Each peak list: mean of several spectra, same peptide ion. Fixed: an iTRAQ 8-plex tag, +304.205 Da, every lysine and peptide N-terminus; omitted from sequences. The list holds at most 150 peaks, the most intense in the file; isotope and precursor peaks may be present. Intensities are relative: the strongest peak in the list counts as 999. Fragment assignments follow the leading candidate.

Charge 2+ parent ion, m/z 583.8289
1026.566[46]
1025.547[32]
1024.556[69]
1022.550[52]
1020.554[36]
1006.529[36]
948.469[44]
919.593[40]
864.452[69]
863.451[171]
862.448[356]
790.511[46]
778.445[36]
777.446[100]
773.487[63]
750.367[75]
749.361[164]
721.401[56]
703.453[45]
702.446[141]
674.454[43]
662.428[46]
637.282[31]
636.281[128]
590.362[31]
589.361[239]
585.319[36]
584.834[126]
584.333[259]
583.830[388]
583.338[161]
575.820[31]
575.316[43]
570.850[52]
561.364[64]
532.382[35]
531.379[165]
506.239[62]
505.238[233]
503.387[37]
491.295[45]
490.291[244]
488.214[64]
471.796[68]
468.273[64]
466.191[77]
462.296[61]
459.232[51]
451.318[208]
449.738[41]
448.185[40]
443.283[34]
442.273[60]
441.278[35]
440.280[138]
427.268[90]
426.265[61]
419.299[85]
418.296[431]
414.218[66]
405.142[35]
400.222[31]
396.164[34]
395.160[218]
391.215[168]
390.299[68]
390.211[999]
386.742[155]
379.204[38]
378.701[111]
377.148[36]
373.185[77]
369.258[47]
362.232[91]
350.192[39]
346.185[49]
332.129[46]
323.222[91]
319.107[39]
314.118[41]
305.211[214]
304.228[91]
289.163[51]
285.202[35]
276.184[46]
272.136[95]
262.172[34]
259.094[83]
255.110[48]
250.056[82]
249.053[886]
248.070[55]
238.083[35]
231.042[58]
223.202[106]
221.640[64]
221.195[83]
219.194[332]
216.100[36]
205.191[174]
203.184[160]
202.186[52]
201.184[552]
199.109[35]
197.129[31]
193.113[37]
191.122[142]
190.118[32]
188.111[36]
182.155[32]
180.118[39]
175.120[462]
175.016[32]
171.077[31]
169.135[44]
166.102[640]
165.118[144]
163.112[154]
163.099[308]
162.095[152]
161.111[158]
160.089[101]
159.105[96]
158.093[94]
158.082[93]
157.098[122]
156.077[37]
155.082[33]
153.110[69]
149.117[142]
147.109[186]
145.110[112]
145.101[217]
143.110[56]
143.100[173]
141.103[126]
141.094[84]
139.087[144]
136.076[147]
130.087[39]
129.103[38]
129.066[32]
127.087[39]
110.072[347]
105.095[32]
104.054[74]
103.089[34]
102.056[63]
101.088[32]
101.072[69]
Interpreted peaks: 175.120 (y1); 289.163 (y2); 390.211 (y3); 505.238 (y4); 636.281 (y5); 749.361 (y6); 418.296 (b1); 531.379 (b2); 662.428 (b3); 777.446 (b4); 158.093 (y1-NH3); 272.136 (y2-NH3); 373.185 (y3-NH3); 488.214 (y4-NH3); 390.299 (a1); 503.387 (a2); 575.316 (prec-NH3++); 583.830 (prec++); 104.054 (immonium M); 305.211 (tag ion); 391.215 (y3 isotope); 419.299 (b1 isotope); 506.239 (y4 isotope); 532.382 (b2 isotope); 575.820 (prec-NH3++ isotope); 584.333 (prec++ isotope); 584.834 (prec++ 2nd isotope); 637.282 (y5 isotope); 750.367 (y6 isotope); 778.445 (b4 isotope)
Ranked matches:
  LIMN[+0.9840]TNR 99%
Mods: deamidation on N4
Formula: C42[13C]7H87N14[15N]O15S
Matched intensity: 29%
Bond coverage: 6 of 6

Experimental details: The origin of the sample is Escherichia coli. Fragmentation was done with HCD.